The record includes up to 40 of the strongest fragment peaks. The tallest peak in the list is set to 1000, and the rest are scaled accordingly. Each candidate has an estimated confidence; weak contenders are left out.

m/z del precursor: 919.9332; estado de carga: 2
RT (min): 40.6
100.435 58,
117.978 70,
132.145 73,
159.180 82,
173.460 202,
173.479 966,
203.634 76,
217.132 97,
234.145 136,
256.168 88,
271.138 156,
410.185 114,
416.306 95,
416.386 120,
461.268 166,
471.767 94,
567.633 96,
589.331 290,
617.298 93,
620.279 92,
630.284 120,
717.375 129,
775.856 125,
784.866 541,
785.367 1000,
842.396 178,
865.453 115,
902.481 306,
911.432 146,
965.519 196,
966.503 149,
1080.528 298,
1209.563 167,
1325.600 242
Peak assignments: {"234.145": "y2 +SK", "461.268": "y4 +QV", "589.331": "y6 +GA", "717.375": "y7 +Q", "965.519": "y9 +TF", "1080.528": "y10 +D", "1209.563": "y11 +E", "784.866": "y14^2+ +PFD", "271.138": "b3 +VGN", "630.284": "b6 +PFD", "775.856": "y14-H2O^2+", "911.432": "precursor-NH3^2+", "785.367": "y14^2+ isotope"}
Rank 1: VGNPFDEDTFQGAQVSK
Match probability: 99%
Next best: none in contention
Modifications: none
Calculated monoisotopic mass: 1837.8483 Da
Precursor mass error: +2.0 ppm
Backbone bonds with an ion: 8 of 16
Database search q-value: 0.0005
Order taken from the database: V1-N3, P4-D6, T9-F10, G12-A13, Q14-V15, S16-K17

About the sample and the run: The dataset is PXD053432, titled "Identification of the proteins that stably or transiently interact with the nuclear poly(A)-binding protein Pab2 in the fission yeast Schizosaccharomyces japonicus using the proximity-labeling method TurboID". The sample material stems from Schizosaccharomyces japonicus. Cells lysed in RIPA buffer; biotinylated proteins captured on streptavidin beads, trypsin-digested, desalted on SOLAµ plates; label-free nanoLC-MS/MS (Easy-nLC 1200, 60-min C18 gradient) on Orbitrap Fusion; MaxQuant search. Sample details: material: vegetative cells; genotype: Pab2-TurboID fusion; treatment: bait: Pab2-TurboID proximity labeling; extract: streptavidin enrichment of biotinylated proteins. The sample was digested using trypsin. Mass spectrometer Orbitrap Fusion, fragmentation HCD.